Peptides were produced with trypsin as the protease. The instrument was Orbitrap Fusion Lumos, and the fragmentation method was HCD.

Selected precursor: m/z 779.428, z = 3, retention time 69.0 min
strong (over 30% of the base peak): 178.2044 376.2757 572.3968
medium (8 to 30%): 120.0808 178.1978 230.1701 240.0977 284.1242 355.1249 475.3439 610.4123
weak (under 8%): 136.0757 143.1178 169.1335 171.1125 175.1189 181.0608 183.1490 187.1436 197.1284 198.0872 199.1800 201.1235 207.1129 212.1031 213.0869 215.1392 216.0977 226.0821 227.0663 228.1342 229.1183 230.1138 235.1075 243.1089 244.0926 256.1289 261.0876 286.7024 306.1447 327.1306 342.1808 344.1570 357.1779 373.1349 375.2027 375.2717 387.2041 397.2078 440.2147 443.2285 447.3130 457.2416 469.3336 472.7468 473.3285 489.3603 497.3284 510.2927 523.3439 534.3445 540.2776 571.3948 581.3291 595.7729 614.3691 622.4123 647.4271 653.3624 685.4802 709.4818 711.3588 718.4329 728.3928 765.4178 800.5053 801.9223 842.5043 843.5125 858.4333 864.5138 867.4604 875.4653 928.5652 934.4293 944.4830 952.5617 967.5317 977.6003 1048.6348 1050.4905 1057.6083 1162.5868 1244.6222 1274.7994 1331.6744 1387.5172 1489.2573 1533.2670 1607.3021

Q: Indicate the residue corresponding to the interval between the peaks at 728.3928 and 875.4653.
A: The difference is 147.0725, which corresponds to phenylalanine (F), residue mass 147.0684.

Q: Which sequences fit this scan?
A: LTNQTLGFSFAVEQDIPVK[TMT6plex]
Estimated confidence: 99%

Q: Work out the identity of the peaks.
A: imm(F) (120.0808) | internal LG-CO (143.1178) | internal LG (171.1125) | a2 (187.1436) | b2-H2O (197.1284) | internal TN-H2O (198.0872) | internal VE-CO (201.1235) | internal FS-CO (207.1129) | internal QT-H2O (212.1031) | b2 (215.1392) | internal TN (216.0977) | internal VE (229.1183) | internal QT (230.1138) | intact tag (230.1701) | internal FS (235.1075) | internal NQ (243.1089) | internal QD (244.0926) | y3++ (286.7024) | internal SFA (306.1447) | internal TNQ (344.1570) | internal EQD-H2O (355.1249) | internal VEQ (357.1779) | internal EQD (373.1349) | y1 (376.2757) | b4-NH3 (440.2147) | b4 (457.2416) | y2 (475.3439) | b5-H2O (540.2776) | y3 (572.3968) | b6-H2O (653.3624) | y4 (685.4802) | b7 (728.3928) | y5 (800.5053) | b8-NH3 (858.4333) | b8 (875.4653) | y6 (928.5652) | b9-H2O (944.4830) | y7 (1057.6083) | b11-H2O (1162.5868)

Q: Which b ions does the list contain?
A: b2, b4, b7 and b8.

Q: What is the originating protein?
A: Pregnancy zone protein (Pzp, Q61838), residues 1441 to 1459.

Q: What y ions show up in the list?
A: y1, y2, y3, y4, y5, y6 and y7.